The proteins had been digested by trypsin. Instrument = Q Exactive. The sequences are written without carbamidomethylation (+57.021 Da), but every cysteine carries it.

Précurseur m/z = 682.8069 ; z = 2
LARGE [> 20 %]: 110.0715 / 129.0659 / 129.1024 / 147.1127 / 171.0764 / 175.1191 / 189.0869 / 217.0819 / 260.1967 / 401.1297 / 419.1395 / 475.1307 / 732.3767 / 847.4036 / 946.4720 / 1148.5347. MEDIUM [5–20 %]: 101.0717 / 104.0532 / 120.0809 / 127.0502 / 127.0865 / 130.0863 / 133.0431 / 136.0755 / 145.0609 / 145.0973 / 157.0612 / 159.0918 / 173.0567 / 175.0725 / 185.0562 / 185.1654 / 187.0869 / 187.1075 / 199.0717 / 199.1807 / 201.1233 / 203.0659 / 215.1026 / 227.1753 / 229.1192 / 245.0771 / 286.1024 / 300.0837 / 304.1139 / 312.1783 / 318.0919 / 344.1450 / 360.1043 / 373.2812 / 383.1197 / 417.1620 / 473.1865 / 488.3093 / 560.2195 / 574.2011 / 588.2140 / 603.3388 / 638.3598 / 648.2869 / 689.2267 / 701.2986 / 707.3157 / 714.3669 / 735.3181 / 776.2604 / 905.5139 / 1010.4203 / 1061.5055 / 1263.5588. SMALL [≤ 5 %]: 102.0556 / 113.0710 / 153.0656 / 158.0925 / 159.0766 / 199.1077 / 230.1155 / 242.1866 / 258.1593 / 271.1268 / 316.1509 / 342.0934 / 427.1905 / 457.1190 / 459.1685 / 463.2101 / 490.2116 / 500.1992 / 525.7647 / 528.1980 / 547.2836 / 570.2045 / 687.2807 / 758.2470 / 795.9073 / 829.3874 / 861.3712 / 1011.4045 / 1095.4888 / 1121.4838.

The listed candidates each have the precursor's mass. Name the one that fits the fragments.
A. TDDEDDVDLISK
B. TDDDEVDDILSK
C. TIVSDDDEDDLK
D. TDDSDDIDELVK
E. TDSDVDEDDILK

E
Looking at matched b and y ions, we get 4 for A, 4 for B, 3 for C, 8 for D and 14 for E.

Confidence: very strong, 99%
Ions assigned: 102.0556 [imm. E], 129.1024 [y(1)-H2O], 130.0863 [y(1)-NH3], 147.1127 [y(1)], 175.0725 [DS-CO internal], 185.0562 [DS-H2O internal], 187.1075 [DV-CO internal], 189.0869 [a(2)], 199.0717 [b(2)-H2O], 199.1807 [IL-CO internal], 201.1233 [DI-CO internal], 203.0659 [DS internal], 215.1026 [DV internal], 217.0819 [b(2)], 227.1753 [IL internal], 229.1192 [DI internal], 242.1866 [y(2)-H2O], 245.0771 [DE internal], 260.1967 [y(2)], 286.1024 [b(3)-H2O], 300.0837 [DSD-H2O internal], 304.1139 [b(3)], 318.0919 [DSD internal], 342.0934 [DED-H2O internal], 344.1450 [VDE internal], 360.1043 [DED internal], 373.2812 [y(3)], 401.1297 [b(4)-H2O], 417.1620 [DSDV internal], 419.1395 [b(4)], 459.1685 [DVDE internal], 473.1865 [EDDI internal], 475.1307 [DEDD internal], 488.3093 [y(4)], 500.1992 [b(5)-H2O], 603.3388 [y(5)], 714.3669 [y(6)-H2O], 732.3767 [y(6)], 829.3874 [y(7)-H2O], 847.4036 [y(7)], 946.4720 [y(8)], 1061.5055 [y(9)], 1148.5347 [y(10)], 1263.5588 [y(11)]